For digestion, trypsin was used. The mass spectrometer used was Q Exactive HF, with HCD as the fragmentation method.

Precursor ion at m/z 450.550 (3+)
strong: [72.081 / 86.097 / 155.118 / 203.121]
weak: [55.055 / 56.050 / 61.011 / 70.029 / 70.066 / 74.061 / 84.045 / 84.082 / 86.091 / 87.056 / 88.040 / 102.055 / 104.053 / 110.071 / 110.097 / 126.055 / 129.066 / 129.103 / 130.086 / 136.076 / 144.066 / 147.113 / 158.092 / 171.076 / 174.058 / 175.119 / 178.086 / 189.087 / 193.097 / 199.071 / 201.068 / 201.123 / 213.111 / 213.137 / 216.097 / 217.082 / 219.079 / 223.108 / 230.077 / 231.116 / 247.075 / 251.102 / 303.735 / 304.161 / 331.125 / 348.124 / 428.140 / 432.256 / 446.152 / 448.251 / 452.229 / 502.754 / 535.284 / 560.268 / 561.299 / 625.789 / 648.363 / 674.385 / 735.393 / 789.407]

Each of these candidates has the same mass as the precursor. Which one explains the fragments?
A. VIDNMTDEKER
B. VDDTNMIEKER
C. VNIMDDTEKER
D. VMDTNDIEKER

Result: D, VMDTNDIEKER.

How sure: 0.99
Fragment annotation: imm. V = 72.081; imm. T = 74.061; imm. E-H2O = 84.045; imm. K-NH3 = 84.082; imm. L/I = 86.097; imm. N = 87.056; imm. D = 88.040; imm. E = 102.055; imm. M = 104.053; y1-NH3 = 158.092; y1 = 175.119; DT-CO internal = 189.087; DT-H2O internal = 199.071; a2 = 203.121; TN internal = 216.097; DT internal = 217.082; MD-CO internal = 219.079; ND internal = 230.077; b2 = 231.116; MD internal = 247.075; y2 = 304.161; DTN internal = 331.125; MDT internal = 348.124; y3 = 432.256; DTND internal = 446.152; y7++ = 452.229; y8++ = 502.754; y9++ = 560.268; y4 = 561.299; y10++ = 625.789; y5 = 674.385; y6 = 789.407